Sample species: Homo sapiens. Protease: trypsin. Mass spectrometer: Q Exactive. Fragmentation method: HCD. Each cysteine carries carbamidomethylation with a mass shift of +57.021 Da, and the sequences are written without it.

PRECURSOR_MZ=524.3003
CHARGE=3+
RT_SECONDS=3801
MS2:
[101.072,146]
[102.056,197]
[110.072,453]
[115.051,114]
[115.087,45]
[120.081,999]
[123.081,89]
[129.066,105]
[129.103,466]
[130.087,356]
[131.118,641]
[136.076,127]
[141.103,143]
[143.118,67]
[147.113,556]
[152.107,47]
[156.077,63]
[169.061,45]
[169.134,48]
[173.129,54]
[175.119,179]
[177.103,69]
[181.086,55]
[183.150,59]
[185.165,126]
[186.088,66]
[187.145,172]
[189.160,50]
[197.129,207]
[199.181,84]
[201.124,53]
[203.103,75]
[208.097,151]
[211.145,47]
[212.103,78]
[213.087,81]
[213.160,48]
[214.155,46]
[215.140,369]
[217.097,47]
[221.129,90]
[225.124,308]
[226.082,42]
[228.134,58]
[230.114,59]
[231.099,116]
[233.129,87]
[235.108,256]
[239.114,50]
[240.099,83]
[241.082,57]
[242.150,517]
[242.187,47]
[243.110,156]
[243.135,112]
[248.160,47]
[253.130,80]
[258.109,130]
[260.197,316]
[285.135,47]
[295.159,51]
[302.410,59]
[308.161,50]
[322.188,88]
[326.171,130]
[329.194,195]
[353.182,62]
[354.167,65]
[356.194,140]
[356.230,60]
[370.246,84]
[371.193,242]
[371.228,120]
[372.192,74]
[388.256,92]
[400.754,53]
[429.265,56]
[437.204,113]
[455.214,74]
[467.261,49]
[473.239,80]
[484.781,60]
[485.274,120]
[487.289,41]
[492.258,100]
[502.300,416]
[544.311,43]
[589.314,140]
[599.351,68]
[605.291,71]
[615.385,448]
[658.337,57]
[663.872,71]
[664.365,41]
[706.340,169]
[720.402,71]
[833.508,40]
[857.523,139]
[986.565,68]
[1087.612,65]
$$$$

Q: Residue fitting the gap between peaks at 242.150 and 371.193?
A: Gap of 129.043 observed, consistent with residue mass 129.043 for glutamate (E).

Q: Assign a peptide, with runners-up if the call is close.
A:
1. LQELTEK[GG]LNQLK (prob. 99%)

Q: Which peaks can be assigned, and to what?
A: {"147.11": "y1", "242.15": "b2", "129.10": "y1-H2O", "615.39": "y5", "502.30": "y4", "130.09": "y1-NH3", "260.20": "y2", "225.12": "b2-NH3", "371.19": "b3", "102.06": "imm E", "101.07": "imm Q", "356.19": "int(LNQ)", "857.52": "y6", "371.23": "y3-NH3", "485.27": "y4-NH3", "388.26": "y3", "370.25": "y3-H2O", "473.24": "int(TEK[GG])", "720.40": "y11-H2O^2+", "986.57": "y7", "1087.61": "y8", "354.17": "b3-NH3", "353.18": "b3-H2O", "484.78": "y7-H2O^2+", "429.27": "y6^2+", "242.19": "y2-H2O", "214.16": "a2", "544.31": "y8^2+"}

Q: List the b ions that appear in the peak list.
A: b2 and b3.

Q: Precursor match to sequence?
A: Theory gives m/z 524.2982; the error is then +4.1 ppm.

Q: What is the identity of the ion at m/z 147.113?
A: m/z: 147.113 | Ion: y1 | Description: the last residue (K), charge 1+